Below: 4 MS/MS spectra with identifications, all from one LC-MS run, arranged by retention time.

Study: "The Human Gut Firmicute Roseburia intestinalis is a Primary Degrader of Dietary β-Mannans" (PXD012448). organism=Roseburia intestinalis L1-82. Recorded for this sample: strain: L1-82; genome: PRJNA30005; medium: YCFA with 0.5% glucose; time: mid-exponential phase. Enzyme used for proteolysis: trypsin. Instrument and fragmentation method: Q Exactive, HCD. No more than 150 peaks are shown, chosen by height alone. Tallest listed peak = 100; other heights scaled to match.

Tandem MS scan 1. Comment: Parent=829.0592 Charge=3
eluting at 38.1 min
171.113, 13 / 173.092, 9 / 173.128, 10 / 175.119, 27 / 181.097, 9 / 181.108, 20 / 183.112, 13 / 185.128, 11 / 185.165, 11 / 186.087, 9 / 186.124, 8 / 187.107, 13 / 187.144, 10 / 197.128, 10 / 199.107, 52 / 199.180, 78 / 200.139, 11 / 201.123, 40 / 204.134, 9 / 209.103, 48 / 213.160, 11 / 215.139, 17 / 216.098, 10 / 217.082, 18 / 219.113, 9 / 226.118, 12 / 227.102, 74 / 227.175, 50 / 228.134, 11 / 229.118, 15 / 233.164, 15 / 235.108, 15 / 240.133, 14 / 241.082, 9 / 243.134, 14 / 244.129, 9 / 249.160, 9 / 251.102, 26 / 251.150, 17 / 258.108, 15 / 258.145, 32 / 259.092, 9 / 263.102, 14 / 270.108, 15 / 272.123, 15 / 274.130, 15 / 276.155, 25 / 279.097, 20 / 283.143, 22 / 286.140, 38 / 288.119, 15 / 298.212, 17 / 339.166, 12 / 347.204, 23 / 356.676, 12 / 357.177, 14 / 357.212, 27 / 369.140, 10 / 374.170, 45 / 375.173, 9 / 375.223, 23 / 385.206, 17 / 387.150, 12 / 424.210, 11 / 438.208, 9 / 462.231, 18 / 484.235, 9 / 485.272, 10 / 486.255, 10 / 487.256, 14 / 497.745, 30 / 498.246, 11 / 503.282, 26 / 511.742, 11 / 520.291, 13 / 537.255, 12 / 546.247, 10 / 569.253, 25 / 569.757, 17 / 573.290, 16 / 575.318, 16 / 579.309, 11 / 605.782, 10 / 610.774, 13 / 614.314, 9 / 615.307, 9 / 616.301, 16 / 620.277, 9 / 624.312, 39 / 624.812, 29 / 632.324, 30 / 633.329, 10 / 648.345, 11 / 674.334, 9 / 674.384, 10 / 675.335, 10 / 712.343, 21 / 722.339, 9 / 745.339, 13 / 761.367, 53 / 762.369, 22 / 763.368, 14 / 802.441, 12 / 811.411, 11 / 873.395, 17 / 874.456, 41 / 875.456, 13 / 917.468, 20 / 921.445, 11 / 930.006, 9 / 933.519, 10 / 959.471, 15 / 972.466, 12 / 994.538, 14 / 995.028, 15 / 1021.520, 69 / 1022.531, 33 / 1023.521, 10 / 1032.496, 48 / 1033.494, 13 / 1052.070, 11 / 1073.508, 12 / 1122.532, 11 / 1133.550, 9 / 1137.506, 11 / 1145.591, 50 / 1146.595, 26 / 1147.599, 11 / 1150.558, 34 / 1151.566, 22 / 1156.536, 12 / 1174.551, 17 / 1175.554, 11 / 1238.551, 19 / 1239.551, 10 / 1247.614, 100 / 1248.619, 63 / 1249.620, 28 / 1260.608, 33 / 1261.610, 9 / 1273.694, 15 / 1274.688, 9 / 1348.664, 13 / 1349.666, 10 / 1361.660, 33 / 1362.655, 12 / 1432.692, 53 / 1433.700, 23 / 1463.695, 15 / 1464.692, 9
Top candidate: HAM[Oxidation]KIDYFDTPEFLEEQVEK
Estimated confidence: 99%
Interpreted peaks: 181.108 is a2; 209.103 is b2; 258.145 is y2-H2O; 276.155 is y2; 339.166 is internal EQV-H2O; 356.676 is b6^2+; 357.177 is internal EQV; 357.212 is y3-H2O; 369.140 is internal EEQ-H2O; 374.170 is internal PEF; 375.173 is internal PEF 13C; 375.223 is y3; 387.150 is internal EEQ; 438.208 is b7^2+; 484.235 is b4; 485.272 is y4-H2O; 486.255 is y4-NH3; 487.256 is internal PEFL; 503.282 is y4; 511.742 is b8^2+; 569.253 is b9^2+; 569.757 is b9^2+ 13C; 579.309 is b5-H2O; 610.774 is b10-H2O^2+; 614.314 is y5-H2O; 616.301 is internal PEFLE; 624.312 is y10^2+; 624.812 is y10^2+ 13C; 632.324 is y5; 633.329 is y5 13C; 648.345 is b6-CH4SO; 712.343 is b6; 745.339 is internal PEFLEE; 761.367 is y6; 762.369 is y6 13C; 763.368 is y6 13C2; 811.411 is b7-CH4SO; 874.456 is y7; 875.456 is y7 13C; 1021.520 is y8; 1022.531 is y8 13C; 1073.508 is b9-CH4SO; 1137.506 is b9; 1150.558 is y9; 1151.566 is y9 13C; 1174.551 is y19^2+; 1238.551 is b10; 1239.551 is b10 13C; 1247.614 is y10; 1248.619 is y10 13C; 1249.620 is y10 13C2; 1348.664 is y11; 1349.666 is y11 13C; 1463.695 is y12; 1464.692 is y12 13C
Probably co-isolated: IGDVIEATVTNVKPDGKLDITMR/3 at m/z 829.12, with 171.113 is b2; 175.119 is y1; 286.140 is b3; 385.206 is b4; 520.291 is y4; 933.519 is y8; 1145.591 is y10; 1273.694 is y11

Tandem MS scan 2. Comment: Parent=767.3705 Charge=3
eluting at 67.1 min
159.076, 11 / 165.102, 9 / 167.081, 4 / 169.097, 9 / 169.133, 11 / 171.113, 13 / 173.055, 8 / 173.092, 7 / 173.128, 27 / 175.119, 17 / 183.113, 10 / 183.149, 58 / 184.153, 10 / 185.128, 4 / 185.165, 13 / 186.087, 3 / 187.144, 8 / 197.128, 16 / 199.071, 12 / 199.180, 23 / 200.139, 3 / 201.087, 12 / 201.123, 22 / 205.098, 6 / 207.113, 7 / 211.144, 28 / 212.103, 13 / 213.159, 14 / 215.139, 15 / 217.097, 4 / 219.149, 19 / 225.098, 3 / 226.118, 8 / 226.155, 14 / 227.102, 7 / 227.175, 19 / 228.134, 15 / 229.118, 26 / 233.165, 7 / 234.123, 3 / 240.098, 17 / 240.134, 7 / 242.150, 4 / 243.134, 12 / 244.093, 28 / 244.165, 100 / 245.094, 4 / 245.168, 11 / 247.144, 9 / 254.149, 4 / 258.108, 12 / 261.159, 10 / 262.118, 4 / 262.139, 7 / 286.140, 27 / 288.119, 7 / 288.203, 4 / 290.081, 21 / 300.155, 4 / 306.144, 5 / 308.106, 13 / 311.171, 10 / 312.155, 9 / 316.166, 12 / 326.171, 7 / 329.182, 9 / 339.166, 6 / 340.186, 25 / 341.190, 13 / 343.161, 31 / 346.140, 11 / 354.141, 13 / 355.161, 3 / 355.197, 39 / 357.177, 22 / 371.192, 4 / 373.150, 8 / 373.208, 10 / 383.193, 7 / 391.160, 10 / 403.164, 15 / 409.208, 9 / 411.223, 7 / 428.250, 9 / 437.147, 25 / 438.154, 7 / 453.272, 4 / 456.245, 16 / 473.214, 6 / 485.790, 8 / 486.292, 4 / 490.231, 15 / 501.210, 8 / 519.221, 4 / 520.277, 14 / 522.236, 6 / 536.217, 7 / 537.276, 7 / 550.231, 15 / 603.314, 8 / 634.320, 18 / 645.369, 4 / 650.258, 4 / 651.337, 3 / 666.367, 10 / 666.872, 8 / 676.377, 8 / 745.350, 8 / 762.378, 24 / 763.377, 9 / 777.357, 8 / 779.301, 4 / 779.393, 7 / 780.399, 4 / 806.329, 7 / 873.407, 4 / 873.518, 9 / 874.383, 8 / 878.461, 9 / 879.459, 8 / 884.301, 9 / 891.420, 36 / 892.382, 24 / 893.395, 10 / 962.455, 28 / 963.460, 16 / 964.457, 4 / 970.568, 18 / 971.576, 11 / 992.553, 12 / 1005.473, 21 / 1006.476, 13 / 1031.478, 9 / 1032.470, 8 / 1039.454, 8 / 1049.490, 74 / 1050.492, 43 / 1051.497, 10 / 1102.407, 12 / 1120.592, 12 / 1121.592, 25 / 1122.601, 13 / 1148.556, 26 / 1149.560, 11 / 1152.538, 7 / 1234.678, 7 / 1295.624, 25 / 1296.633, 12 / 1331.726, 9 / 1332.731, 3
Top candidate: IDGAVFC[Carbamidomethyl]EIFVSAEQNFEPK
Estimated confidence: 99%
Interpreted peaks: 201.123 is a2; 226.155 is y2-H2O; 228.134 is internal GAV; 229.118 is b2; 244.093 is internal DGA; 244.165 is y2; 245.094 is internal DGA 13C; 245.168 is y2 13C; 286.140 is b3; 288.119 is internal SAE; 329.182 is a4; 339.166 is b4-H2O; 343.161 is internal DGAV; 355.197 is y3-H2O; 357.177 is b4; 373.150 is internal NFE-H2O; 373.208 is y3; 391.160 is internal NFE; 403.164 is internal C[Carbamidomethyl]EI; 428.250 is a5; 437.147 is internal FC[Carbamidomethyl]E; 438.154 is internal FC[Carbamidomethyl]E 13C; 456.245 is b5; 473.214 is y8-NH3^2+; 519.221 is internal EQNF; 520.277 is y4; 536.217 is internal VFC[Carbamidomethyl]E; 550.231 is internal FC[Carbamidomethyl]EI; 603.314 is b6; 634.320 is y5; 745.350 is y6-NH3; 762.378 is y6; 763.377 is y6 13C; 873.407 is y7-H2O; 874.383 is b8-H2O; 891.420 is y7; 892.382 is b8; 962.455 is y8; 963.460 is y8 13C; 964.457 is y8 13C2; 1005.473 is b9; 1006.476 is b9 13C; 1031.478 is y9-H2O; 1049.490 is y9; 1050.492 is y9 13C; 1051.497 is y9 13C2; 1148.556 is y10; 1149.560 is y10 13C; 1152.538 is b10; 1295.624 is y11; 1296.633 is y11 13C

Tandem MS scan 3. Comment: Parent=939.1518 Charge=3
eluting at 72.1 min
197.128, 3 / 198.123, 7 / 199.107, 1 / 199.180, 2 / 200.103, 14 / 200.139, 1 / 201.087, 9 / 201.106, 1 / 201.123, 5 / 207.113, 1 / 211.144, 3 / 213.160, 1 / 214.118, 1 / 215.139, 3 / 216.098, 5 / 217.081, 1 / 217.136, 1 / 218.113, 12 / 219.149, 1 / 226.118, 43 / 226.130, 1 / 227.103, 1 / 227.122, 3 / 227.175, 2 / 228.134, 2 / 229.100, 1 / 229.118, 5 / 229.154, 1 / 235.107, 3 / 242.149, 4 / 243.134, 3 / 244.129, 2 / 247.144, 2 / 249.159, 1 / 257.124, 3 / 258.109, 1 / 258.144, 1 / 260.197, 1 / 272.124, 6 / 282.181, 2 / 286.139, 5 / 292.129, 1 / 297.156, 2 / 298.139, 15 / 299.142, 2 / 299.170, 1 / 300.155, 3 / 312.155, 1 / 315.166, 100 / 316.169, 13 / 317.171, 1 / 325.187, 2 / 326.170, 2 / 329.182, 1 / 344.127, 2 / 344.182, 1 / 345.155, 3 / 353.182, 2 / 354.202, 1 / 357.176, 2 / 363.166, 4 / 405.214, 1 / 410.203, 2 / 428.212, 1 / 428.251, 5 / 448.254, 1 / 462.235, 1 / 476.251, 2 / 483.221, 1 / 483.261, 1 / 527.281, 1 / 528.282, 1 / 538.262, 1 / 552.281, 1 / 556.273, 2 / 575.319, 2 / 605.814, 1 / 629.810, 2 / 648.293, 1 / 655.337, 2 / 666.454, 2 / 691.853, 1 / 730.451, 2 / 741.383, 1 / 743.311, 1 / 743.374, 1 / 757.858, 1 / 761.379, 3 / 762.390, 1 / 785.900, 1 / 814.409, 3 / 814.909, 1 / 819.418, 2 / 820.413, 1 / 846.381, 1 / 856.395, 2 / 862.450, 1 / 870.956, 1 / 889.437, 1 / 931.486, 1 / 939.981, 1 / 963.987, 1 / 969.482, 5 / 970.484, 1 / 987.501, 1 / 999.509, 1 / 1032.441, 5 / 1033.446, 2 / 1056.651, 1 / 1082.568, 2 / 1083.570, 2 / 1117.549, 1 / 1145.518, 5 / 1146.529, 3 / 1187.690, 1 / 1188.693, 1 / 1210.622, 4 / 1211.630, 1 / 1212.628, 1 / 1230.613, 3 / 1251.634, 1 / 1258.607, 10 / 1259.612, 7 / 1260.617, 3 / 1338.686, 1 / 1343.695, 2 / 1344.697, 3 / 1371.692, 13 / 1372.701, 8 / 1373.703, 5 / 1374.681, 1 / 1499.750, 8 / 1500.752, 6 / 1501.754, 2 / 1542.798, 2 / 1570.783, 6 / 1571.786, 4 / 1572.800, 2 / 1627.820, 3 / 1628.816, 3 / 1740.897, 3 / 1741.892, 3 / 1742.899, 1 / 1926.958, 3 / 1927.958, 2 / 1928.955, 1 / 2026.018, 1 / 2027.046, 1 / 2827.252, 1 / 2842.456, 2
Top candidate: STTPMDGRADLLIQAGLGEVFSQIPQA
Estimated confidence: 90%
Interpreted peaks: 198.123 is internal PQ-CO; 199.107 is internal TP; 199.180 is internal LL-CO; 200.103 is y2-H2O; 201.087 is y2-NH3; 201.106 is internal PM-CO; 201.123 is internal DL-CO; 207.113 is internal FS-CO; 211.144 is internal IP; 216.098 is internal SQ; 218.113 is y2; 219.149 is internal VF-CO; 226.118 is internal PQ; 227.122 is internal PQ 13C; 227.175 is internal LL; 228.134 is internal GLG; 229.100 is internal PM; 229.118 is internal DL; 235.107 is internal FS; 242.149 is internal IQ; 247.144 is internal VF; 257.124 is internal QAG; 272.124 is b3-H2O; 286.139 is internal GEV; 297.156 is y3-H2O; 298.139 is y3-NH3; 299.142 is y3-NH3 13C; 299.170 is internal AGLG; 300.155 is internal TTP; 315.166 is y3; 316.169 is y3 13C; 317.171 is y3 13C2; 329.182 is internal SQI; 344.127 is internal PMD; 345.155 is internal FSQ-H2O; 357.176 is internal GLGE; 363.166 is internal FSQ; 428.251 is y4; 462.235 is internal VFSQ; 476.251 is internal FSQI; 629.810 is b12^2+; 785.900 is b15^2+; 814.409 is b16^2+; 814.909 is b16^2+ 13C; 846.381 is b8; 870.956 is b17^2+; 963.987 is b19^2+; 1032.441 is b10; 1033.446 is b10 13C; 1145.518 is b11; 1146.529 is b11 13C; 1230.613 is a12; 1258.607 is b12; 1259.612 is b12 13C; 1260.617 is b12 13C2; 1343.695 is a13; 1344.697 is a13 13C; 1371.692 is b13; 1372.701 is b13 13C; 1373.703 is b13 13C2; 1499.750 is b14; 1500.752 is b14 13C; 1501.754 is b14 13C2; 1542.798 is a15; 1570.783 is b15; 1571.786 is b15 13C; 1572.800 is b15 13C2; 1627.820 is b16; 1628.816 is b16 13C; 1740.897 is b17; 1741.892 is b17 13C; 1742.899 is b17 13C2; 1926.958 is b19; 1927.958 is b19 13C; 1928.955 is b19 13C2; 2026.018 is b20

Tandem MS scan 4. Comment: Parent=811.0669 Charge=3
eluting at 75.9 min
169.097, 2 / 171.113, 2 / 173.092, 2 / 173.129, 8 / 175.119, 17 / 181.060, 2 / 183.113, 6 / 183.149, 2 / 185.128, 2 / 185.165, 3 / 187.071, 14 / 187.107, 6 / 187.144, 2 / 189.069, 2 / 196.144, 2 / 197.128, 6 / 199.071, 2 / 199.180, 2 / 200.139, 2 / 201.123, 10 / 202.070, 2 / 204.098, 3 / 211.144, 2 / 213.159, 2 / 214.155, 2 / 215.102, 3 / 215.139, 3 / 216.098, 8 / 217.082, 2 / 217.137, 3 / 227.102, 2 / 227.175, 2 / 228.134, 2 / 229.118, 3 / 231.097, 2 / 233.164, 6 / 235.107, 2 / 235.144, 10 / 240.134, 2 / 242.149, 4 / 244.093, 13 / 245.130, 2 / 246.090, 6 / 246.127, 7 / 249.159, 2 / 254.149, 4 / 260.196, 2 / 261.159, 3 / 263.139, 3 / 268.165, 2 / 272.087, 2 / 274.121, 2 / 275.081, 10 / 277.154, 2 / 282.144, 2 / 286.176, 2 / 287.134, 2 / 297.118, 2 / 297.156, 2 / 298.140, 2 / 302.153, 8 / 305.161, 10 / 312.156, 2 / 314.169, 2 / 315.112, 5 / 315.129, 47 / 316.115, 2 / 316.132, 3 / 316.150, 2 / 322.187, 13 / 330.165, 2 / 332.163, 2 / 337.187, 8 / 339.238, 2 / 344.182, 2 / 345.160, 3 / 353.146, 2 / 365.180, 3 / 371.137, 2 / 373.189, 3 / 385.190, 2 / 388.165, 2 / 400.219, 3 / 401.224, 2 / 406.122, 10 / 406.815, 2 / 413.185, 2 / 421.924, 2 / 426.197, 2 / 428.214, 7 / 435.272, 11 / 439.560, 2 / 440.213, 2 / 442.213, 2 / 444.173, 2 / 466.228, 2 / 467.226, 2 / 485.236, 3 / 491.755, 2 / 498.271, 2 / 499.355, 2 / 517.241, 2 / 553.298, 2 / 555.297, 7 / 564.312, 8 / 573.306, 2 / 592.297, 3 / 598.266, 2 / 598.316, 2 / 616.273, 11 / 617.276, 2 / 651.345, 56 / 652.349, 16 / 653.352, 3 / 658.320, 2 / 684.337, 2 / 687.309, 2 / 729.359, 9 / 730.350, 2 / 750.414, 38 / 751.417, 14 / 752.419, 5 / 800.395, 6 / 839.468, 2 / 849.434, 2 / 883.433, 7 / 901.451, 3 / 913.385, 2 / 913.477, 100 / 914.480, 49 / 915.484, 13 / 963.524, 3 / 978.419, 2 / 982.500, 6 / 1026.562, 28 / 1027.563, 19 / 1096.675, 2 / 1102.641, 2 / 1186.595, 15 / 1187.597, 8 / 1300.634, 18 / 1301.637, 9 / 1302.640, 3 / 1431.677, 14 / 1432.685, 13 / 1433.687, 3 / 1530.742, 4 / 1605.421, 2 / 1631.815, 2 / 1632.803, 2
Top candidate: ADQIGMLATVMNC[Carbamidomethyl]IYVSEIFR
Estimated confidence: 99%
Interpreted peaks: 169.097 is internal VS-H2O; 171.113 is internal IG; 173.092 is internal AT; 173.129 is internal TV-CO; 175.119 is y1; 183.113 is internal TV-H2O; 185.128 is internal LA; 187.071 is b2; 187.107 is internal VS; 189.069 is internal GM; 199.071 is internal SE-H2O; 201.123 is internal TV; 214.155 is internal QI-CO; 216.098 is internal DQ-CO; 217.082 is internal SE; 217.137 is internal ML-CO; 233.164 is internal IF-CO; 235.144 is internal YV-CO; 242.149 is internal QI; 244.093 is internal DQ; 245.130 is internal ML; 246.090 is internal MN; 246.127 is internal C[Carbamidomethyl]I-CO; 249.159 is internal IY-CO; 261.159 is internal IF; 263.139 is internal YV; 268.165 is internal LAT-H2O; 274.121 is internal C[Carbamidomethyl]I; 275.081 is internal NC[Carbamidomethyl]; 277.154 is internal IY; 286.176 is internal LAT; 287.134 is a3; 297.118 is b3-H2O; 298.140 is internal VSE-H2O; 302.153 is internal IGM; 305.161 is y2-NH3; 312.156 is internal SEI-H2O; 315.129 is b3; 316.132 is b3 13C; 316.150 is internal VSE; 322.187 is y2; 330.165 is internal SEI; 332.163 is internal TVM; 345.160 is internal VMN; 373.189 is internal GMLA; 388.165 is internal NC[Carbamidomethyl]I; 400.219 is a4; 406.122 is internal MNC[Carbamidomethyl]; 428.214 is b4; 435.272 is y3; 485.236 is b5; 564.312 is y4; 598.266 is b6-H2O; 616.273 is b6; 617.276 is b6 13C; 651.345 is y5; 652.349 is y5 13C; 653.352 is y5 13C2; 729.359 is b7; 750.414 is y6; 751.417 is y6 13C; 752.419 is y6 13C2; 800.395 is b8; 883.433 is b9-H2O; 901.451 is b9; 913.477 is y7; 914.480 is y7 13C; 915.484 is y7 13C2; 982.500 is b10-H2O; 1026.562 is y8; 1027.563 is y8 13C; 1186.595 is y9; 1187.597 is y9 13C; 1300.634 is y10; 1301.637 is y10 13C; 1302.640 is y10 13C2; 1431.677 is y11; 1432.685 is y11 13C; 1433.687 is y11 13C2; 1530.742 is y12